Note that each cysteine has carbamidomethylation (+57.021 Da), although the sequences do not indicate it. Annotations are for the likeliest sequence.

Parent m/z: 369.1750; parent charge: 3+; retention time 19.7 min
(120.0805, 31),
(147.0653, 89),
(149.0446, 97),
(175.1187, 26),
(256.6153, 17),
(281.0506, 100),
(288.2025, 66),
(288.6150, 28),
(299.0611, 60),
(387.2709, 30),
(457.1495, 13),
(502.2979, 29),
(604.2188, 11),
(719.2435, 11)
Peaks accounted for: immonium F at 120.0805, y1 at 175.1187, y2 at 288.2025, y3 at 387.2709, b4 at 457.1495, y4 at 502.2979, b5 at 604.2188, b6 at 719.2435
Best hit: GM(ox)HDFDVLR
Conf.: 0.99
Elemental formula: C47H72N14O15S
Bond coverage: 5 of 8
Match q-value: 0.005
Precursor neutral mass: 1104.503 Da

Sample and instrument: Experimental condition: material: biological traces on historical clothing; extract: SDS-PAGE single band, trypsin digest. Digestion of the proteins employed trypsin. The mass spectrometer was Orbitrap Astral.